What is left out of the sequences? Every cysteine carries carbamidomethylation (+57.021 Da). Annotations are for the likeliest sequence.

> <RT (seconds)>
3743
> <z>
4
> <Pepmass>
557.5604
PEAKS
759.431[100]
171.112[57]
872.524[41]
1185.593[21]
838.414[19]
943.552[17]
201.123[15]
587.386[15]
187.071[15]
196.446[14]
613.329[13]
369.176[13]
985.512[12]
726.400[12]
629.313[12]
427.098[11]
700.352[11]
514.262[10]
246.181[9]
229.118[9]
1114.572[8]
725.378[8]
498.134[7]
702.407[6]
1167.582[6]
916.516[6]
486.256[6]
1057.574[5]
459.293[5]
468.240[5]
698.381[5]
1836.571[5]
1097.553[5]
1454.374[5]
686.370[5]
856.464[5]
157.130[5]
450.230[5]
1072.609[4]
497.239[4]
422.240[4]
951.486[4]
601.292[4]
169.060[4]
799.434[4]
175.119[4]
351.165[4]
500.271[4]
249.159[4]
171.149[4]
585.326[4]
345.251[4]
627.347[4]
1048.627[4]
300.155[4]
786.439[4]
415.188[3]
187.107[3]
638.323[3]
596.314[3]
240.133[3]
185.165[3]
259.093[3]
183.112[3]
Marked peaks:
- 246.181: y2
- 345.251: y3
- 459.293: y4
- 587.386: y5
- 702.407: y6
- 759.431: y7
- 872.524: y8
- 943.552: y9
- 1072.609: y10
- 786.439: y14^2
- 686.370: y19^3
- 171.112: b2
- 300.155: b3
- 169.060: internal EG-H2O
- 183.112: internal LS-H2O
- 187.071: internal EG
- 187.107: internal SV
- 201.123: internal LS
- 229.118: internal VE
- 259.093: internal EE
- 500.271: internal KELE
Assignment: AVEGLSVKELEEAIGDKNVVK
Estimated confidence: very strong
Elemental formula: C97H167N25O34
Precursor error: +0.8 ppm
Bonds covered: 12 of 20
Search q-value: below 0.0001
Precursor neutral mass: 2226.212 Da

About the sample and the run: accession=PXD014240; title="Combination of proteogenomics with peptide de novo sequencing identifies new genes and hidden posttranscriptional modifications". Species sampled: Sordaria macrospora. Sample details: strain: R19027 (wild type); genotype: wild type; genome: PRJNA391581; material: mycelium; time: 7 days; medium: BMM liquid medium; method: trypsin digestion, pH 8. Peptides were generated by digestion with trypsin.